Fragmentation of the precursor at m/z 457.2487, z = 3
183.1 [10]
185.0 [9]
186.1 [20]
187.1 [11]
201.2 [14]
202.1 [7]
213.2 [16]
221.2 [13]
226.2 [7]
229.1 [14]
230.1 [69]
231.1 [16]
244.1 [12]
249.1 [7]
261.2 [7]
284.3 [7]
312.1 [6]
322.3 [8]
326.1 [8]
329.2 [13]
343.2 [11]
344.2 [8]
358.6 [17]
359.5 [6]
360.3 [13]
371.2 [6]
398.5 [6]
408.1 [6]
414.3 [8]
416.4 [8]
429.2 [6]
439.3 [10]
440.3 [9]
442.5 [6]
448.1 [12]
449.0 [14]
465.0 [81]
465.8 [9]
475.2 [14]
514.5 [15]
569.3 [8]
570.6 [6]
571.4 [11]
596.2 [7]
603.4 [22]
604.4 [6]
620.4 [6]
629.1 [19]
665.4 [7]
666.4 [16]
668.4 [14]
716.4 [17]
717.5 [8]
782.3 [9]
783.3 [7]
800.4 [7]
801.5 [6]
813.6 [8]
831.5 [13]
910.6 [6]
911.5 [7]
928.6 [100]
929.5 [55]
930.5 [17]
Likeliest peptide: IDNVPDIKDVNK - 99%
Modified residues: none | Chemical formula: C59H100N16O21 | Backbone bonds with an ion: 9 of 11 | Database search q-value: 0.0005
Peak annotations:
183.1 [10] (?)
185.0 [9] (?)
186.1 [20] (?)
187.1 [11] (?)
201.2 [14] (a(2))
202.1 [7] (?)
213.2 [16] (?)
221.2 [13] (?)
226.2 [7] (?)
229.1 [14] (b(2))
230.1 [69] (?)
231.1 [16] (?)
244.1 [12] (y(2)-NH3)
249.1 [7] (?)
261.2 [7] (y(2))
284.3 [7] (?)
312.1 [6] (?)
322.3 [8] (?)
326.1 [8] (b(3)-NH3)
329.2 [13] (?)
343.2 [11] (b(3) or y(3)-NH3)
344.2 [8] (?)
358.6 [17] (y(6)++)
359.5 [6] (?)
360.3 [13] (y(3))
371.2 [6] (?)
398.5 [6] (?)
408.1 [6] (?)
414.3 [8] (?)
416.4 [8] (y(7)++)
429.2 [6] (?)
439.3 [10] (b(8)-H2O++)
440.3 [9] (?)
442.5 [6] (?)
448.1 [12] (?)
449.0 [14] (?)
465.0 [81] (y(8)++)
465.8 [9] (?)
475.2 [14] (y(4))
514.5 [15] (y(9)++)
569.3 [8] (?)
570.6 [6] (?)
571.4 [11] (y(10)++)
596.2 [7] (?)
603.4 [22] (y(5) or b(11)-H2O++)
604.4 [6] (?)
620.4 [6] (?)
629.1 [19] (y(11)++)
665.4 [7] (?)
666.4 [16] (?)
668.4 [14] (?)
716.4 [17] (y(6))
717.5 [8] (y(6) iso1)
782.3 [9] (?)
783.3 [7] (?)
800.4 [7] (?)
801.5 [6] (?)
813.6 [8] (?)
831.5 [13] (y(7))
910.6 [6] (?)
911.5 [7] (y(8)-NH3)
928.6 [100] (y(8))
929.5 [55] (y(8) iso1)
930.5 [17] (?)

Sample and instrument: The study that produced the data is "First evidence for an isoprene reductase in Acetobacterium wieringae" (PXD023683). Sample conditions: organism: enrichment culture (Acetobacterium wieringae and Comamonas sp.); material: cells; medium: H2/bicarbonate minimal medium; treatment: isoprene; time: 10 days. Proteolysis: trypsin. Measured on Orbitrap Fusion Lumos (HCD). Expect fragment mass errors of up to 0.5 m/z.